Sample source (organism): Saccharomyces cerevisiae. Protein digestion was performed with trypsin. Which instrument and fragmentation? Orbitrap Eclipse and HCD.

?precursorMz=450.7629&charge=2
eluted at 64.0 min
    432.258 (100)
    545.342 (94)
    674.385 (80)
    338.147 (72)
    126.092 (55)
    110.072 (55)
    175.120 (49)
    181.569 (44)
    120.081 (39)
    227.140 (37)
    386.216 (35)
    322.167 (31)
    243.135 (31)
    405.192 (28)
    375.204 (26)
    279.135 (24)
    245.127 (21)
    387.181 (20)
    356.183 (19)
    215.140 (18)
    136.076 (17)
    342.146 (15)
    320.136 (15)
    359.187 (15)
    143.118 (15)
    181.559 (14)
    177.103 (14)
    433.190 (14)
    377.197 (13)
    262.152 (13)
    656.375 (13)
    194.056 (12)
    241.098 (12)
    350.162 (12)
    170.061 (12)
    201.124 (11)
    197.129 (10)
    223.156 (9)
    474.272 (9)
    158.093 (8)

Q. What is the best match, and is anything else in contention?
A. {"[Acetyl]-AIELGLSR": 0.99}

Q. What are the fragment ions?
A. [(175.12, "y1"), (262.15, "y2"), (432.26, "y4"), (545.34, "y5"), (674.39, "y6"), (227.14, "b2"), (356.18, "b3"), (158.09, "y1-NH3"), (245.13, "y2-NH3"), (656.38, "y6-H2O")]

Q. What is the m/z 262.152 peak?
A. m/z 262.152: y2, the last 2 residues (SR), charge 1+.

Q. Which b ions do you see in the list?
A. b2 and b3.